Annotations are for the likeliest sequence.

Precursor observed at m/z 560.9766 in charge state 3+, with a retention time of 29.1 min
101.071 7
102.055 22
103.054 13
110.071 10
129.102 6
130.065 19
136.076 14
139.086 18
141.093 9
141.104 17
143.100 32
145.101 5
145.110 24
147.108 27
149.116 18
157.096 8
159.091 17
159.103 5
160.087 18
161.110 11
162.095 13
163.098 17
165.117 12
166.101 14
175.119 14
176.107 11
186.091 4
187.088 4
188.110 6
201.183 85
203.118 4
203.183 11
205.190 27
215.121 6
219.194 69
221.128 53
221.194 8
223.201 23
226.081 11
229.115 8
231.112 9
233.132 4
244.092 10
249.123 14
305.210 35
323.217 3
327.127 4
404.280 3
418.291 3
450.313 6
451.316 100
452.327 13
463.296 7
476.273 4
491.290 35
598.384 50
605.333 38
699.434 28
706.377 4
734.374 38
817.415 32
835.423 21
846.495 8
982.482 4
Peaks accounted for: 102.055 imm(E) | 159.091 imm(W) | 305.210 intact tag | 451.316 y1 | 463.296 a1 | 491.290 b1 | 598.384 y2 | 605.333 b2 | 699.434 y3 | 706.377 a3 | 734.374 b3 | 817.415 b4-H2O | 835.423 b4 | 846.495 y4 | 982.482 b5
Call: [iTRAQ8plex]-WNETFTFK[iTRAQ8plex] - very high
Modifications: an iTRAQ 8-plex tag on the N-terminus and an iTRAQ 8-plex tag on K8
Molecular formula: C66[13C]14H117N17[15N]2O20
Calculated mass: 1679.9133 Da
Precursor mass error: -3.1 ppm
Cleavages seen: 7 of 7
Observed mass: 1679.908 Da
Residues the ladder does not order: none

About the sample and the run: The biological source of the sample is Acanthochromis polyacanthus. Digest: trypsin. Data acquired on Q Exactive HF.